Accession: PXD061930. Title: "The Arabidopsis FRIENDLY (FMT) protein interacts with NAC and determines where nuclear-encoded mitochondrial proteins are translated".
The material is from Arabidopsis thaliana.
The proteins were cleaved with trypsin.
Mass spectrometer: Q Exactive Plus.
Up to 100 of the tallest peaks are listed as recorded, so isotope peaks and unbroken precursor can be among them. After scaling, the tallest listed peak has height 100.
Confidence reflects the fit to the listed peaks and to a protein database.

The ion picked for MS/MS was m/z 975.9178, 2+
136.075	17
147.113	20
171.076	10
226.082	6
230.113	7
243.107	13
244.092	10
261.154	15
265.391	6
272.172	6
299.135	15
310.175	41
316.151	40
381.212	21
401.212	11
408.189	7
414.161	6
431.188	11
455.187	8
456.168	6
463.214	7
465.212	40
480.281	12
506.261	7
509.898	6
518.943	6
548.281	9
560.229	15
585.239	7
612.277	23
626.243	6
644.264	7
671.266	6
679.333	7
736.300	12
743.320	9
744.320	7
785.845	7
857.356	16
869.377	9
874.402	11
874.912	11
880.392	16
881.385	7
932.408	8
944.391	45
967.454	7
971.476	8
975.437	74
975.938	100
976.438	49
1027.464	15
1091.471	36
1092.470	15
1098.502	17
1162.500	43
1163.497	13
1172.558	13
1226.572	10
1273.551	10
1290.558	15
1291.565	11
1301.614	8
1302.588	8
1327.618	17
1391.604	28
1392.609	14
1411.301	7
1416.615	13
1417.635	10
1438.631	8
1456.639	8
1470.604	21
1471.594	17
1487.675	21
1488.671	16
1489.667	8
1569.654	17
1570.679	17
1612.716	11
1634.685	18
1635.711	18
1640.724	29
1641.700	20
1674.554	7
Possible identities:
  STQNETQAFSNMFGM[Oxidation]NK - 99%
Modified residues: oxidation on M15 | Theoretical neutral mass: 1949.8248 Da | Precursor error: -1.9 ppm | Share of listed intensity explained: 38% | Bonds covered: 15 of 16 | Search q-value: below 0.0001 | Neutral mass: 1949.821 Da
Annotation: 147.113 (y1 +K), 261.154 (y2 +N), 408.189 (y3 +M[Oxidation]), 465.212 (y4 +G), 612.277 (y5 +F), 743.320 (y6 +M), 857.356 (y7 +N), 944.391 (y8 +S), 1091.471 (y9 +F), 1162.500 (y10 +A), 1290.558 (y11 +Q), 1391.604 (y12 +T), 1634.685 (y14 +NE), 932.408 (y16 2+ +TQ), 431.188 (b4), 560.229 (b5 +E), 401.212 (y4-CH4SO), 548.281 (y5-CH4SO), 880.392 (y8-CH4SO), 1027.464 (y9-CH4SO), 1098.502 (y10-CH4SO), 1273.551 (y11-NH3), 171.076 (b2-H2O), 299.135 (b3-H2O), 414.161 (b4-NH3), 744.320 (y6 iso1), 1092.470 (y9 iso1), 1163.497 (y10 iso1), 1291.565 (y11 iso1), 1392.609 (y12 iso1)